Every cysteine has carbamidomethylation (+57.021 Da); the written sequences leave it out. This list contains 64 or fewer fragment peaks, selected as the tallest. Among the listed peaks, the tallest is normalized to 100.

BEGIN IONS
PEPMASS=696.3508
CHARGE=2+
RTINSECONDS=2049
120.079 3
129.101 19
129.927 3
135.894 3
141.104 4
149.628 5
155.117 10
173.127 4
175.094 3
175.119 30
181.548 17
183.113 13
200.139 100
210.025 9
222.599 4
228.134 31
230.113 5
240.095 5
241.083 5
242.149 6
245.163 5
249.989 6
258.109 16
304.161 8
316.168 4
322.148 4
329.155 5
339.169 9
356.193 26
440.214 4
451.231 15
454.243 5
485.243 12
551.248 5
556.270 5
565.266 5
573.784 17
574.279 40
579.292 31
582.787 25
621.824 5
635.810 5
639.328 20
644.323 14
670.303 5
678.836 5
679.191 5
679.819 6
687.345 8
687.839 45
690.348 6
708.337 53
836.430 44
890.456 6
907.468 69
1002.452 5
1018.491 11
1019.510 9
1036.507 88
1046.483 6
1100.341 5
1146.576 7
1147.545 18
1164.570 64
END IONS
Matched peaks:
- y(1)+, 175.119
- y(2)+, 304.161
- y(3)+, 451.231
- y(4)+, 579.292
- y(5)+, 708.337
- y(6)+, 836.430
- y(7)+, 907.468
- y(7)++, 454.243
- y(8)+, 1036.507
- y(9)+, 1164.570
- y(9)++, 582.787
- y(10)++, 639.328
- b(2)+, 228.134
- b(3)+, 356.193
- b(4)+, 485.243
- b(5)+, 556.270
- y(8)-H2O+, 1018.491
- y(9)-H2O+, 1146.576
- y(9)-NH3+, 1147.545
- y(9)-H2O++, 573.784
- y(9)-NH3++, 574.279
- b(3)-NH3+, 339.169
- a(2)+, 200.139
- precursor-H2O++, 687.345
- precursor-NH3++, 687.839
- internal QE-CO, 230.113
- internal LQ, 242.149
- internal QE, 258.109
- imm F, 120.079
Top candidate: NLQEAKEQFER
Conf.: confident
Other contenders: none
PTMs: none
Calculated mass: 1390.6841 Da
Mass error: +2.1 ppm
Bonds covered: 10 of 10
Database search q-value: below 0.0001
Observed mass: 1390.687 Da
Stretches of unproven order: none

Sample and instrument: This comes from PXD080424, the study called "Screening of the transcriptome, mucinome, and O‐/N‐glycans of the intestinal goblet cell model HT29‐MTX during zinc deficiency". Sample origin: Homo sapiens. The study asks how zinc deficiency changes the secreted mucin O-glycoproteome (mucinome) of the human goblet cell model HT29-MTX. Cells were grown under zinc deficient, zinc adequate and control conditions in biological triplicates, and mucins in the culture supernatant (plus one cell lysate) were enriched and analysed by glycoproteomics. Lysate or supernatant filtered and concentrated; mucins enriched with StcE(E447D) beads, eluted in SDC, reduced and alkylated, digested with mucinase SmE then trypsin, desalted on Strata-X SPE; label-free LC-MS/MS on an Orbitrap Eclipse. Digest: trypsin. Note that the data were acquired on Orbitrap Eclipse with HCD fragmentation.